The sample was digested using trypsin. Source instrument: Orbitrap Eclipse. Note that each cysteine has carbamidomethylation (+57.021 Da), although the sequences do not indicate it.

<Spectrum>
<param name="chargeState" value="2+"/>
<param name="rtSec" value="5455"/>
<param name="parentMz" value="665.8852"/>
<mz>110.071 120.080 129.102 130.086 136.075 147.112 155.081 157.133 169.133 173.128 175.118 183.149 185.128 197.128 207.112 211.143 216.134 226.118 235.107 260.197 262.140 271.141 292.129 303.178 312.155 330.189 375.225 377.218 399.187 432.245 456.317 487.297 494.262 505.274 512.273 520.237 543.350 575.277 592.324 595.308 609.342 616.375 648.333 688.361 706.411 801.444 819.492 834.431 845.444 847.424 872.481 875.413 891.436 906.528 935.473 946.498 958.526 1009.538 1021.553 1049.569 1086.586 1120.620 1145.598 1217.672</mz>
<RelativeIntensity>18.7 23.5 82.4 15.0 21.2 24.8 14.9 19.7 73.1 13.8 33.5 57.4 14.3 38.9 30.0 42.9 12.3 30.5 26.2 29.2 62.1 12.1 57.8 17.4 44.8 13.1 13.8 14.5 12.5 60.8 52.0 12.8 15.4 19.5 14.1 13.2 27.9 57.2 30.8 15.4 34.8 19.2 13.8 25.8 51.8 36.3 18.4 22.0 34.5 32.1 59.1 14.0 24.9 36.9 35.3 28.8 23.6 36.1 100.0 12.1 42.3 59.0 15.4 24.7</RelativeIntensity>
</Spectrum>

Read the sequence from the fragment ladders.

The precursor ion at m/z 665.8852 carries charge 2+, so its neutral mass is 1329.756 Da.

y series, reading in from the C-terminus, initial value water plus a proton (19.018):
y1 147.112: +128.094 = K
y2 260.197: +113.085 = L/I
y4 456.317: +196.120 = a gap that could be P + V
y5 543.350: +87.033 = S
y6 706.411: +163.061 = Y
y7 819.492: +113.081 = L/I
y8 906.528: +87.036 = S
y9 1021.553: +115.025 = D
y10 1120.620: +99.067 = V
y11 1217.672: +97.052 = P
How far from the last y ion to MH+? 113.09 = L/I

Reading from the N-terminal end, the b series starts at a proton (1.007):
b2 211.143: +210.136 = a gap that could be L/I + P
b? 512.273: +301.130 = an unresolved gap

Combined: LPVDSLYS[gap 196.120]LK. These steps give only the mass of each gap. Leu and Ile weigh the same, so both are written L.

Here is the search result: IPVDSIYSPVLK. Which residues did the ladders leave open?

196.120 Da is PV, whose residues add up to 196.121.
Its calculated mass is 1329.754 Da, and the precursor gives 1329.756.

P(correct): 99%
Peak annotations:
mz,ion
1021.553,y9
129.102,y1-H2O
1120.620,y10
183.149,a2
456.317,y4
706.411,y6
312.155,int(PVD)
211.143,b2
906.528,y8
609.342,y11++
260.197,y2
543.350,y5
147.112,y1
1217.672,y11
136.075,immonium Y
819.492,y7
494.262,b5-H2O
130.086,y1-NH3
512.273,b5
399.187,int(PVDS)
Probably mixed in: SKAEAGDTDIHALLPESSR (3+, m/z 666.34): y1 175.118, b2 216.134, y5 575.277, y6 688.361, y7 801.444, y8 872.481, y9 1009.538